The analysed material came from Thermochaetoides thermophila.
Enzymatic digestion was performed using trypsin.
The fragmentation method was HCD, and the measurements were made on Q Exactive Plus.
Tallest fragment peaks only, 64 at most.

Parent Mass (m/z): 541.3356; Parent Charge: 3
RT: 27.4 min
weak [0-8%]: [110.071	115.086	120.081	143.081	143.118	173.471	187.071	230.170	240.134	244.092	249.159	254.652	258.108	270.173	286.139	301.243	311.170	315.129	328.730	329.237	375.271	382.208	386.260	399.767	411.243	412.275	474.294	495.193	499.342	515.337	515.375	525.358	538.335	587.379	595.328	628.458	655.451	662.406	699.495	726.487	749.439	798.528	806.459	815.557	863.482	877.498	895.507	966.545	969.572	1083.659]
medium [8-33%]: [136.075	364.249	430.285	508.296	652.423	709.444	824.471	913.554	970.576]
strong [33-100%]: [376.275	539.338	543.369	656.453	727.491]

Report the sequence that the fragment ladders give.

Precursor record: m/z 541.3356 | charge 3+ | neutral mass 1620.985 Da.

y ladder as read from the C-terminus, with water plus a proton (19.018) as the base:
y1 376.275: +357.257 = K(+229.16)
y2 539.338: +163.063 = Y
y3 652.423: +113.085 = L/I
y4 709.444: +57.021 = G
y5 824.471: +115.027 = D
y6 895.507: +71.036 = A
y7 966.545: +71.038 = A
Gap from the last y ion to MH+: 655.45 = residues left unassigned

b series from the N-terminal end, starting value H+ (1.007):
b1 329.237: +328.230 = V with the terminal +229.16
b2 430.285: +101.048 = T
b3 543.369: +113.084 = L/I
b4 656.453: +113.084 = L/I
b5 727.491: +71.038 = A
b6 798.528: +71.037 = A
b7 913.554: +115.026 = D
b8 970.576: +57.022 = G
b9 1083.659: +113.083 = L/I
Last b -> MH+ - H2O (whole peptide): 520.32 = a gap that may be K(+229.16) + Y (this step gives no order)

Matched to (+229.16)-VTIIAADGLYK(+229.16), 1620.986 Da calc. The steps do not tell L from I, so the letters chosen there are not shown by the ladders.

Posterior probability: 99%
Fragment matches: {"539.338": "y(2)", "656.453": "b(4)", "543.369": "b(3)", "376.275": "y(1)", "727.491": "b(5)", "970.576": "b(8)", "709.444": "y(4)", "136.075": "immonium Y", "824.471": "y(5)", "430.285": "b(2)", "913.554": "b(7)", "652.423": "y(3)", "798.528": "b(6)", "230.170": "intact tag", "258.108": "int. AAD", "244.092": "int. ADG", "329.237": "b(1)", "895.507": "y(6)", "515.375": "a(3)", "143.081": "int. AA", "525.358": "b(3)-H2O", "187.071": "int. AD", "270.173": "y(2)²⁺", "628.458": "a(4)", "1083.659": "b(9)", "966.545": "y(7)", "315.129": "int. AADG", "301.243": "a(1)", "806.459": "y(5)-H2O", "115.086": "int. AA-CO", "877.498": "y(6)-H2O", "699.495": "a(5)", "286.139": "int. DGL", "412.275": "b(2)-H2O"}